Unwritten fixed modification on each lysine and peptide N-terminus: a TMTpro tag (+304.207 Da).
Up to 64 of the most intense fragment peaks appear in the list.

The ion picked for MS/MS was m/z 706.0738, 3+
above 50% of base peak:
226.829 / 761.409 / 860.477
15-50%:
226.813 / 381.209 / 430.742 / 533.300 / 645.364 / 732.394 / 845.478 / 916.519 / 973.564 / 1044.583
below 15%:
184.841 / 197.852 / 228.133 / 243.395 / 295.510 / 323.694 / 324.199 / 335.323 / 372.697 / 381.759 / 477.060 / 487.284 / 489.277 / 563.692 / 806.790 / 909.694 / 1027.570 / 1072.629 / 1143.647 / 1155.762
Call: GGNIDVLVQALSGVLNSR (prob. 0.99)
Formula: C85[13C]7H159N25[15N]2O29; Calculated mass: 2115.1973 Da; Precursor error: +1.1 ppm; Cleavages seen: 10 of 17; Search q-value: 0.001; Order not shown by the fragments: G1-N3, I4-D5, G13-V14, L15-R18
Annotation: y_4 489.277; y_6 645.364; y_7 732.394; y_8 845.478; y_9 916.519; y_10 1044.583; y_11 1143.647; b_3 533.300; b_5 761.409; b_6 860.477; b_7 973.564; b_8 1072.629; int NI 228.133

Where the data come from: Protease for the digest: trypsin. The instrument in this experiment was Orbitrap Fusion Lumos.